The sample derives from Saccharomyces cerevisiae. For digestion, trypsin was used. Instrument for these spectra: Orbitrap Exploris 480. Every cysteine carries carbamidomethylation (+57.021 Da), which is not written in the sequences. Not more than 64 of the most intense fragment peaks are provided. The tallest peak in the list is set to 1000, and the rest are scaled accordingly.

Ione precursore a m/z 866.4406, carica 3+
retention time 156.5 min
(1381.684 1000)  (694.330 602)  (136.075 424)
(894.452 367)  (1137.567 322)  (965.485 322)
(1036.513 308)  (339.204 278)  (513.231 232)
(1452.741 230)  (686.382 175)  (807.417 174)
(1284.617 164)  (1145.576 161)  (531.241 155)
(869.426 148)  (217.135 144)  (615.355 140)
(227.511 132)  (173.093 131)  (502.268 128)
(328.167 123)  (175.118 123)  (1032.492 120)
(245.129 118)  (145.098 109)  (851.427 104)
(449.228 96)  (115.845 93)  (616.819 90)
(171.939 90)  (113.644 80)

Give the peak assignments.
175.12  y1 +R
694.33  y5
807.42  y6 +I
894.45  y7 +S
965.49  y8 +A
1036.51  y9 +A
1137.57  y10 +T
1284.62  y11 +F
1381.68  y12 +P
1452.74  y13 +A
173.09  b2 +TA
531.24  b6
869.43  b9 +PLQ
1032.49  b10 +Y
1145.58  b11 +L
513.23  b6-H2O
851.43  b9-H2O
145.10  a2
217.14  int(PF-CO)
245.13  int(PF)
339.20  int(PLQ)
502.27  int(PLQY)
686.38  int(PLQYLA)
136.08  immonium Y

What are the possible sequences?
TASEAAPLQYLAPFTAASIGEWFR
Reliability: 99%

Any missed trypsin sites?
No missed sites.

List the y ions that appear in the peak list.
y1, y5, y6, y7, y8, y9, y10, y11, y12 and y13.